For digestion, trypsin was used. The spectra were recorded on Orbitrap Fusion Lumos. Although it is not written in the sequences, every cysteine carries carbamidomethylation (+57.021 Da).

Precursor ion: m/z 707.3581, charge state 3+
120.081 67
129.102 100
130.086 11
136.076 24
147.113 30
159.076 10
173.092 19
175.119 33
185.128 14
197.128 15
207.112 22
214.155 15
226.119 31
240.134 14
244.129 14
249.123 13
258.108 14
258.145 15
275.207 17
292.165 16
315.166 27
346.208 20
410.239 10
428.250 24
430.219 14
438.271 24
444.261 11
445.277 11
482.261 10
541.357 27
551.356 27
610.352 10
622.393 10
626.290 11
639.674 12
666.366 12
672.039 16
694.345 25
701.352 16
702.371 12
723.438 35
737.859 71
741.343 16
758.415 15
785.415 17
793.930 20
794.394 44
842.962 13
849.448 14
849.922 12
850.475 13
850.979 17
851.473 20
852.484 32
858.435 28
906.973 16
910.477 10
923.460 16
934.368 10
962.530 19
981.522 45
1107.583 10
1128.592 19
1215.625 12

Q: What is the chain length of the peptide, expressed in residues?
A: A total of 18 residues.

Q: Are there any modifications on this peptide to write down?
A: No.

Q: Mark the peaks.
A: y1-H2O at 129.102, imm(F) at 120.081, y8 at 981.522, y6 at 723.438, y7 at 852.484, y1 at 147.113, internal EKG at 315.166, y4 at 551.356, imm(Y) at 136.076, y3 at 438.271, internal LEKG at 428.250, y9 at 1128.592, y2 at 275.207, b7-NH3 at 741.343, parent-H2O+++ at 701.352, a2 at 214.155, y10 at 1215.625, y1-NH3 at 130.086, b4-NH3 at 482.261, y5 at 622.393

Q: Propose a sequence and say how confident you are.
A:
* QLEKGDSFSFEETALYKK (firm)

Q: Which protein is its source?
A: Uncharacterized protein YaiW (yaiW, P77562), residues 296 to 313.

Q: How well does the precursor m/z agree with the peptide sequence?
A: Calc. m/z 707.3564, error +2.4 ppm.

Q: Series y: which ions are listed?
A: y1, y2, y3, y4, y5, y6, y7, y8, y9 and y10.